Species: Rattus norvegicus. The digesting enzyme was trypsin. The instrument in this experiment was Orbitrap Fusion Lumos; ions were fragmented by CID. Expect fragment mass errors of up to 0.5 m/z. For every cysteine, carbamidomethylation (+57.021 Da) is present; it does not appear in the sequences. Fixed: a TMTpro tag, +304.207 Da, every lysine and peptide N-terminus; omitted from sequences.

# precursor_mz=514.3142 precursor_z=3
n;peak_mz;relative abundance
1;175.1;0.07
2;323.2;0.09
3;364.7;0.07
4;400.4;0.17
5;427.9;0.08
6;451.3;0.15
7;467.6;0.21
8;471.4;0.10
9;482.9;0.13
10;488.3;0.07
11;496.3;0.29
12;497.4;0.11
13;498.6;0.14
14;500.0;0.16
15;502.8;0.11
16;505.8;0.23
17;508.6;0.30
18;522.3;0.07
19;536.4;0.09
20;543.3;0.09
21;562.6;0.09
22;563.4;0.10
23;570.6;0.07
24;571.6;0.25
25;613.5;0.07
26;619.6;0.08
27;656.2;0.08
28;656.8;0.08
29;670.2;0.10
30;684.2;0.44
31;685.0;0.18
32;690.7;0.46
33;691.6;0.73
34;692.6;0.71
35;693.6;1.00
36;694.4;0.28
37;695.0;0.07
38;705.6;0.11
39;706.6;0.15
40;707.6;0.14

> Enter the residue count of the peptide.
It contains 11 residues.

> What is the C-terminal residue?
R, arginine.

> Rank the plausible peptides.
RVPLTAQAPQR
Reliability: 0.90

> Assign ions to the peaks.
| m/z | ion |
|---|---|
| 684.2 | b10^2+ |
| 508.6 | precursor-18^3+ |
| 571.6 | b8^2+ |
| 400.4 | y3 |
| 471.4 | y4 |
| 562.6 | b8-18^2+ |
| 175.1 | y1 |

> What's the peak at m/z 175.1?
The annotation at m/z 175.1 is y1, which stands for the last residue (R), charge 1+.